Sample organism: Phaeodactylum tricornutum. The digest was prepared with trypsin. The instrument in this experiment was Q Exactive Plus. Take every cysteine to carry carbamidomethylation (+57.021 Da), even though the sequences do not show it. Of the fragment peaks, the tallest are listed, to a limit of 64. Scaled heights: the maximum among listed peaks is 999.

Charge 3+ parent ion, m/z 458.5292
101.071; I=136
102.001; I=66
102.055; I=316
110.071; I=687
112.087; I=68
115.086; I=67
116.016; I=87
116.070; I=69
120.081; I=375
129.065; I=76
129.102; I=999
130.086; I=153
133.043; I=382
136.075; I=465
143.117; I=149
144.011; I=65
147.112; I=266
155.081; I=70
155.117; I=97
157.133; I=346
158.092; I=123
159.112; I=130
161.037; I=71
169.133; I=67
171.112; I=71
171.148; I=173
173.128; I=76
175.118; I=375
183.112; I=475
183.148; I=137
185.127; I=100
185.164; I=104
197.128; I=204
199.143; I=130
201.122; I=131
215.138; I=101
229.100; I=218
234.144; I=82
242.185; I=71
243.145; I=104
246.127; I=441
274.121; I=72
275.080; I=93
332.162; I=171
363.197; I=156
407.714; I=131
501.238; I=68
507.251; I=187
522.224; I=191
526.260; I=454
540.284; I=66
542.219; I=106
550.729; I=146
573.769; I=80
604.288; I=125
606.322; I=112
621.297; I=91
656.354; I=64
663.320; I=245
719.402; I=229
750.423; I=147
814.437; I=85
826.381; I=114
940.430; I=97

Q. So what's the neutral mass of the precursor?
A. The calculation (m/z − 1.00728) × 3 returns 1372.566 Da.

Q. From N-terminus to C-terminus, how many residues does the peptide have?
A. 10 residues in total.

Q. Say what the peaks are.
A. 110.071: imm(H), 136.075: imm(Y), 526.260: y4, 246.127: a2, 133.043: a1, 175.118: y1, 663.320: y5, 332.162: y5^2, 363.197: y3, 550.729: y8^2, 158.092: y1-NH3, 826.381: y6, 542.219: y8-NH3^2, 940.430: y7, 274.121: b2, 112.087: imm(R-NH3)

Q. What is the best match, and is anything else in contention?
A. CLCNYHYTSR
Match probability: 99%
Lower-ranked matches: -

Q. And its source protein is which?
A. Iron starvation induced protein (ISIP2B, B7G9B1), residues 147 to 156.

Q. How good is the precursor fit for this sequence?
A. m/z (calc) = 458.5290; error = +0.4 ppm.